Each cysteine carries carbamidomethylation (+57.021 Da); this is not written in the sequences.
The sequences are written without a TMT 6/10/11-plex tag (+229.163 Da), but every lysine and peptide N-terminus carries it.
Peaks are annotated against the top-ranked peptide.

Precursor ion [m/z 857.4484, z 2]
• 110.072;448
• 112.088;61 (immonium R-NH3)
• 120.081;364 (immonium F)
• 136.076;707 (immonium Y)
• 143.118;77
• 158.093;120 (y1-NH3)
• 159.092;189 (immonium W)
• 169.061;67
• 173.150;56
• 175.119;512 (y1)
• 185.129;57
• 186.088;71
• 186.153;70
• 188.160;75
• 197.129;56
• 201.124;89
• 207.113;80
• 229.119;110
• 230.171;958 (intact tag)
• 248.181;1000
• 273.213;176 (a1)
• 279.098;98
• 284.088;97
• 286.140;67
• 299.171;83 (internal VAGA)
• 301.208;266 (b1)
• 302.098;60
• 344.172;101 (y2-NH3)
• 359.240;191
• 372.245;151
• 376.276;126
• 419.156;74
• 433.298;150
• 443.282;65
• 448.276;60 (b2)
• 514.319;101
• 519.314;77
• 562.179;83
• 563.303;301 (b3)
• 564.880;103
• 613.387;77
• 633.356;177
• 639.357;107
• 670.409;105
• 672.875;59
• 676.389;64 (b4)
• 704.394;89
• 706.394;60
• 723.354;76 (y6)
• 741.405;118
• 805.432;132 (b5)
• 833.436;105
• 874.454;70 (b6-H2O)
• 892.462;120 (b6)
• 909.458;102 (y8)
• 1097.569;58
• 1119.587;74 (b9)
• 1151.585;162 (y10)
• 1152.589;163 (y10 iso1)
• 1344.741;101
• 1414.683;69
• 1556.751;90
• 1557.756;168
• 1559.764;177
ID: AFDLESVAGAYWR (confident)
PTMs: only the fixed ones; Calculated monoisotopic mass: 1712.8725 Da; Mass error: +5.7 ppm; Explained intensity: 48%; Measured neutral mass: 1712.882 Da

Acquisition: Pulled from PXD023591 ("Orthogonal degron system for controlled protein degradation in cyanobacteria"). Material from Synechococcus elongatus PCC 7942 = FACHB-805 was analysed. The sample: strain: PCC 7942; method: TMT labelling, nanoLC-MS/MS Q Exactive HF-X, HCD DDA; mixed conditions: uninduced, 2 h induced, 4 h induced degron system (3 replicates each). Protease used: trypsin.